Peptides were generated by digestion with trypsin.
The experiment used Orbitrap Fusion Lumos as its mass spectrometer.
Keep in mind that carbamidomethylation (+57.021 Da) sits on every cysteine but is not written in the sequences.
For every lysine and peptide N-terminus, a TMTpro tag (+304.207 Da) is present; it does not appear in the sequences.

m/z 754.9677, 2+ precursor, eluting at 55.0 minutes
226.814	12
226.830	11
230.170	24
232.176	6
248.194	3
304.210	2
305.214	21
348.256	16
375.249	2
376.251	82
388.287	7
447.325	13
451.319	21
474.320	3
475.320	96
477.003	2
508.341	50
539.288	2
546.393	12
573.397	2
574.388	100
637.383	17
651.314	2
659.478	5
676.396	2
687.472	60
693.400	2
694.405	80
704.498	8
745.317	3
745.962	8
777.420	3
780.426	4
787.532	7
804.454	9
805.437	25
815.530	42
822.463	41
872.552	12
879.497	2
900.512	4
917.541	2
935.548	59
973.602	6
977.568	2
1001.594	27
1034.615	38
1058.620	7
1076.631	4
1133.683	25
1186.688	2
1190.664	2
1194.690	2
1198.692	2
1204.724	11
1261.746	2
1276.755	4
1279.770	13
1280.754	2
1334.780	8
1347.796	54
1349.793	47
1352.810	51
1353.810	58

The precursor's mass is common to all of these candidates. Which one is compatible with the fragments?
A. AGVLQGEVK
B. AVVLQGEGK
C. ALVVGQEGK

B, sequence AVVLQGEGK.

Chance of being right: 99%
Fragment ions:
305.21,tag ion
348.26,a(1)
376.25,b(1)
447.33,a(2)
451.32,y(1)
475.32,b(2)
508.34,y(2)
546.39,a(3)
574.39,b(3)
637.38,y(3)
659.48,a(4)
676.40,y(4)-18
687.47,b(4)
694.41,y(4)
745.96,precursor-18^2
787.53,a(5)
804.45,y(5)-18
805.44,y(5)-17
815.53,b(5)
822.46,y(5)
872.55,b(6)
917.54,y(6)-18
935.55,y(6)
973.60,a(7)
1001.59,b(7)
1034.62,y(7)
1058.62,b(8)
1133.68,y(8)